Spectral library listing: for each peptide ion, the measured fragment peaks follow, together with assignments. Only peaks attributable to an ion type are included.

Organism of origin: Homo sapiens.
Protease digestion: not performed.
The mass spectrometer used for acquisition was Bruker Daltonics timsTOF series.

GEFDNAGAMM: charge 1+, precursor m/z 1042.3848
545.197 <0.275> [b5-18]
546.176 <0.143> [b5-17]
563.206 <0.102> [b5]
606.245 <0.119> [a6]
634.243 <0.791> [b6]
674.241 <0.249> [b7-17]
691.261 <0.254> [b7]
709.263 <0.098> [y7]
744.287 <0.336> [b8-18]
745.274 <1.000> [b8-17]
762.299 <0.624> [b8]
875.326 <0.129> [b9-18]
876.311 <0.385> [b9-17]
893.339 <0.235> [b9]
1024.383 <0.163> [precursor-18]
Probability correct: 0.99

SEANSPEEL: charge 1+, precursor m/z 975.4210
314.130 <0.040> [int. SPE]
356.139 <0.044> [int. PEE]
443.170 <0.112> [int. SPEE]
469.227 <0.101> [y4-18]
487.233 <1.000> [y4]
489.193 <0.216> [b5]
556.257 <0.073> [y5-18]
568.232 <0.057> [b6-18]
574.265 <0.340> [y5]
586.251 <0.049> [b6]
688.308 <0.106> [y6]
697.276 <0.140> [b7-18]
698.258 <0.050> [b7-17]
715.286 <0.123> [b7]
742.343 <0.047> [y7-17]
759.342 <0.138> [y7]
826.318 <0.034> [b8-18]
827.299 <0.139> [b8-17]
844.328 <0.196> [b8]
888.395 <0.021> [y8]
957.410 <0.107> [precursor-18]
958.386 <0.167> [precursor-17]
Probability correct: 0.99

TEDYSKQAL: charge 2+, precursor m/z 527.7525
346.118 <0.110> [b3]
459.289 <0.120> [y4]
546.322 <0.237> [y5]
691.373 <0.124> [y6-18]
709.390 <0.441> [y6]
824.411 <1.000> [y7]
834.375 <0.123> [b7-18]
852.378 <0.441> [b7]
895.406 <0.093> [a8]
923.418 <0.156> [b8]
935.439 <0.085> [y8-18]
953.443 <0.077> [y8]
Probability correct: 0.99

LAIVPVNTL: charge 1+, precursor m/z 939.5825
296.192 <0.015> [int. VPV]
298.207 <0.053> [b3]
311.169 <0.085> [int. PVN]
329.184 <0.014> [y3-18]
347.191 <0.060> [y3]
369.286 <0.045> [a4]
381.242 <0.013> [int. AIVP]
397.278 <0.027> [b4]
410.235 <0.021> [int. VPVN]
412.215 <0.130> [int. PVNT]
428.243 <0.017> [y4-18]
494.332 <0.053> [b5]
525.298 <0.088> [y5-18]
526.282 <0.127> [y5-17]
543.309 <1.000> [y5]
593.394 <0.020> [b6]
642.377 <0.161> [y6]
690.417 <0.014> [b7-17]
707.442 <0.024> [b7]
791.462 <0.039> [b8-17]
808.479 <0.053> [b8]
826.479 <0.027> [y8]
Probability correct: 0.99

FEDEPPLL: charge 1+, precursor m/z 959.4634
308.189 <0.054> [int. PPL]
342.233 <0.046> [y3]
392.133 <0.096> [b3]
439.286 <1.000> [y4]
568.329 <0.034> [y5]
618.234 <0.054> [b5]
665.342 <0.026> [y6-18]
683.351 <0.030> [y6]
715.290 <0.058> [b6]
828.368 <0.135> [b7]
Probability correct: 0.95